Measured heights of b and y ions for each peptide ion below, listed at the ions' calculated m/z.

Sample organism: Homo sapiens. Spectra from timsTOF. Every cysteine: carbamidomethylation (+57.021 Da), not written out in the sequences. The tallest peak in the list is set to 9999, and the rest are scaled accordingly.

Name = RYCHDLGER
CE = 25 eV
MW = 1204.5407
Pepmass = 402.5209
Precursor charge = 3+
{474.2671, 9999} <y4>
{366.6477, 7865} <b5^2+>
{451.7005, 6401} <b7^2+>
{589.2940, 5605} <y5>
{361.1830, 5229} <y3>
{617.2613, 4812} <b4>
{423.1898, 4436} <b6^2+>
{320.1717, 4101} <b2>
{443.6954, 3850} <y7^2+>
{726.3529, 3471} <y6>
{304.1616, 3095} <y2>
{480.2024, 3012} <b3>
{1049.4469, 2510} <y8>
{732.2882, 2385} <b5>
{845.3723, 2342} <b6>
END

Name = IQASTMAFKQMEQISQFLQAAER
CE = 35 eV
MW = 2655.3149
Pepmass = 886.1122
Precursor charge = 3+
{313.1870, 9999} <b3>
{747.8576, 8466} <b13^2+>
{581.8144, 8197} <y10^2+>
{1129.0588, 7836} <y19^2+>
{847.9156, 7387} <b15^2+>
{1106.5663, 7206} <b10>
{1042.0212, 7026} <b18^2+>
{834.4468, 6576} <y7>
{683.8283, 6215} <b12^2+>
{632.3073, 5405} <b6>
{1172.5748, 5405} <y20^2+>
{1141.5691, 5043} <b20^2+>
{1049.5375, 4775} <y9>
{687.3784, 4685} <y6>
{400.2191, 4504} <b4>
{1208.0934, 3874} <y21^2+>
{1494.7080, 3064} <b13>
{446.2358, 2342} <y4>
{1237.6068, 2342} <b11>
{1694.8241, 2252} <b15>
END

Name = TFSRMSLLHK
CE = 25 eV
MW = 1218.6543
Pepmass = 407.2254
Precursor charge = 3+
{355.6682, 9999} <b6^2+>
{397.2558, 7851} <y3>
{537.2817, 7719} <b9^2+>
{255.6736, 7582} <y4^2+>
{510.3398, 6039} <y4>
{710.3290, 4831} <b6>
{936.4971, 4831} <b8>
{623.2970, 4362} <b5>
{823.4131, 2483} <b7>
END

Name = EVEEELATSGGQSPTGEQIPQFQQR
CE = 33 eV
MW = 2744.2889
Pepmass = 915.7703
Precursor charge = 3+
{431.2361, 9999} <y3>
{1044.5585, 8417} <y8>
{1008.9903, 7411} <y19^2+>
{1259.0962, 7338} <y23^2+>
{402.2116, 7192} <y6^2+>
{973.4717, 6904} <y18^2+>
{706.3631, 6474} <y5>
{1102.4899, 6474} <b11>
{803.4159, 6332} <y6>
{666.3387, 5898} <y11^2+>
{616.2460, 5825} <b5>
{901.4149, 5468} <b8>
{922.9479, 5180} <y17^2+>
{714.8651, 5107} <y12^2+>
{1230.5485, 4892} <b12>
{578.3045, 4604} <y4>
{522.7829, 4460} <y8^2+>
{850.9212, 4316} <y15^2+>
{1331.6703, 4316} <y11>
{758.3812, 3957} <y13^2+>
{800.3672, 3525} <b7>
{587.3042, 3310} <y9^2+>
{358.1609, 3166} <b3>
{879.4319, 3093} <y16^2+>
{1317.5804, 2805} <b13>
{1045.4684, 2517} <b10>
{988.4470, 2230} <b9>
{916.4999, 2086} <y7>
{1515.6809, 1942} <b15>
{729.3301, 1726} <b6>
END

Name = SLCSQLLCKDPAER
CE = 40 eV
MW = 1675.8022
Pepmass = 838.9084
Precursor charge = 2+
{472.2514, 9999} <y4>
{689.3287, 3999} <b6>
{802.4128, 3957} <b7>
{587.2784, 3781} <y5>
{875.4040, 3391} <y7>
{361.1540, 3347} <b3>
{1205.5653, 3174} <b10>
{576.2446, 2566} <b5>
{1316.6627, 2522} <y11>
{988.4880, 2347} <y8>
{1101.5721, 2130} <y9>
{1229.6307, 1826} <y10>
END

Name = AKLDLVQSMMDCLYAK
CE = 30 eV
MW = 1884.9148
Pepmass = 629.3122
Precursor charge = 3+
{640.4028, 9999} <b6>
{516.2216, 9599} <y8^2+>
{855.4935, 9101} <b8>
{843.8986, 8900} <y14^2+>
{1232.6013, 7900} <b11>
{381.2133, 7699} <y3>
{900.3954, 7597} <y7>
{769.3549, 7299} <y6>
{1117.5745, 6098} <b10>
{654.3279, 5800} <y5>
{1031.4359, 5297} <y8>
{541.3344, 5200} <b5>
{986.5339, 4899} <b9>
{1118.4679, 3300} <y9>
END

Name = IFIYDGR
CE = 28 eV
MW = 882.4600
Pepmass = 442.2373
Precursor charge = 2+
{623.3148, 9999} <y5>
{510.2307, 8720} <y4>
{770.3832, 4809} <y6>
{232.1404, 3530} <y2>
{347.1674, 2214} <y3>
{261.1598, 2180} <b2>
END

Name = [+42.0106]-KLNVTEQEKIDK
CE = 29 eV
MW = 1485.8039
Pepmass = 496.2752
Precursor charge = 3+
{398.2398, 9999} <b3>
{602.3144, 9257} <y10^2+>
{760.4199, 7489} <y6>
{375.2238, 6835} <y3>
{670.8564, 6835} <b11^2+>
{658.8564, 6044} <y11^2+>
{545.2930, 5722} <y9^2+>
{497.3082, 4650} <b4>
{284.1969, 4233} <b2>
{598.3559, 3952} <b5>
{262.1397, 3674} <y2>
{428.2322, 3303} <b7^2+>
{984.4996, 3303} <b8>
{889.4625, 2837} <y7>
{990.5102, 2790} <y8>
{1089.5786, 2605} <y9>
{632.3614, 2512} <y5>
{727.3985, 2325} <b6>
{503.3188, 2047} <y4>
{495.7588, 1953} <y8^2+>
END